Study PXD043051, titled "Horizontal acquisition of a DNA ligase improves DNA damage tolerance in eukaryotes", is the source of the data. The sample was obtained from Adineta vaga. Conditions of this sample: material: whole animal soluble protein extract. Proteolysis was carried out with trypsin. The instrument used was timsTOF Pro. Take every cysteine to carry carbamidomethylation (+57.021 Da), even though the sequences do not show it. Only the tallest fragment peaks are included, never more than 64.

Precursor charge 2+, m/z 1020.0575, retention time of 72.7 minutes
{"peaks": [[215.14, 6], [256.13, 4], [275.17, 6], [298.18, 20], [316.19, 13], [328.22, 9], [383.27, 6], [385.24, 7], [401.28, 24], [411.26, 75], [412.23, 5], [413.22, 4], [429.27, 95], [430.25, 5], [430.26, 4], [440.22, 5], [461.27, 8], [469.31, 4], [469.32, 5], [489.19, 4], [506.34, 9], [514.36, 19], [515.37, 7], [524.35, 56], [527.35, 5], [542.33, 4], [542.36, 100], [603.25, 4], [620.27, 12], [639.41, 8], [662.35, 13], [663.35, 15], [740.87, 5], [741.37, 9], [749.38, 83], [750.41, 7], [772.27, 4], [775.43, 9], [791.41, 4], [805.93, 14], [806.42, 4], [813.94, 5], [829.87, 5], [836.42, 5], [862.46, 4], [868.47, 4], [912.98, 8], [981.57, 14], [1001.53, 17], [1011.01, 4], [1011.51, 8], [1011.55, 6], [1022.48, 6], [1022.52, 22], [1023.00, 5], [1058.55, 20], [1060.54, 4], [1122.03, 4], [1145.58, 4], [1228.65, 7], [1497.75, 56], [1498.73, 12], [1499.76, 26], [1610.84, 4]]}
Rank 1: unidentified
Measured neutral mass: 2038.100 Da